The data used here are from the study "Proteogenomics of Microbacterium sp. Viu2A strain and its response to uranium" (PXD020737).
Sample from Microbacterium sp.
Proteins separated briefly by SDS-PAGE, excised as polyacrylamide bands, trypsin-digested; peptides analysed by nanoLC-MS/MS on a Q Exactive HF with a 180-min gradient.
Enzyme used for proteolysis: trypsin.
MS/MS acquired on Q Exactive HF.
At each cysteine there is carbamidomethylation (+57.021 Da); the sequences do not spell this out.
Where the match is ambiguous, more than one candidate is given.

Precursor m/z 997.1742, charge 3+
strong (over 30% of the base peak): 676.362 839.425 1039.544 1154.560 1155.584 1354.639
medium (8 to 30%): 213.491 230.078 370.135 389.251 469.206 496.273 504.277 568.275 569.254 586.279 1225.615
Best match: NDGTVVPGDLILVDAGVEADSLYTADITR (90%)
Error: +2.7 ppm; Backbone bonds with an ion: 10 of 28; Measured neutral mass: 2988.501 Da
Annotation: 389.251 y3, 504.277 y4, 676.362 y6, 839.425 y7, 1039.544 y9, 1154.560 y10, 1225.615 y11, 1354.639 y12, 230.078 b2, 586.279 b6, 370.135 b4-18, 469.206 b5-18, 568.275 b6-18, 569.254 b6-17, 496.273 int PGDLI